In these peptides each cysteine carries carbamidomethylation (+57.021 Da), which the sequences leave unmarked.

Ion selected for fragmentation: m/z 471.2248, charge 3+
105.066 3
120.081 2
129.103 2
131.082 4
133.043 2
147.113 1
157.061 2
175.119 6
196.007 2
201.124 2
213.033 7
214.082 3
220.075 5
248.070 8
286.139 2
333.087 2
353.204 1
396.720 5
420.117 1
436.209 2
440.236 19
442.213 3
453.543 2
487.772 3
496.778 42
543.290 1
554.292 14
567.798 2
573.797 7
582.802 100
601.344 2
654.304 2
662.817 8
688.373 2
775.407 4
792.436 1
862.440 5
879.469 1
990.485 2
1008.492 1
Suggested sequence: SCGDLSSSSSLRR
Posterior probability: 0.99
Other contenders: none
Molecular formula: C53H94N20O23S
Calculated monoisotopic mass: 1410.6521 Da
Explained intensity: 87%
Backbone bonds with an ion: 8 of 12
Fragment assignments:
105.066 3 ?
120.081 2 ?
129.103 2 ?
131.082 4 ?
133.043 2 immonium C(cam)
147.113 1 ?
157.061 2 ?
175.119 6 y1
196.007 2 ?
201.124 2 internal LS
213.033 7 ?
214.082 3 ?
220.075 5 a2
248.070 8 b2
286.139 2 internal GDL
333.087 2 internal CGD
353.204 1 y6²⁺
396.720 5 y7²⁺
420.117 1 b4
436.209 2 ?
440.236 19 y8²⁺
442.213 3 y12³⁺
453.543 2 ?
487.772 3 y9-H2O²⁺
496.778 42 y9²⁺
543.290 1 ?
554.292 14 y10²⁺
567.798 2 ?
573.797 7 y11-H2O²⁺
582.802 100 y11²⁺
601.344 2 y5-NH3
654.304 2 y12-NH3²⁺
662.817 8 y12²⁺
688.373 2 y6-NH3
775.407 4 y7-NH3
792.436 1 y7
862.440 5 y8-NH3
879.469 1 y8
990.485 2 ?
1008.492 1 ?

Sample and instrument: Recorded for this sample: run type: standard. Fragmentation was done with HCD. The sample consists of synthetic peptides.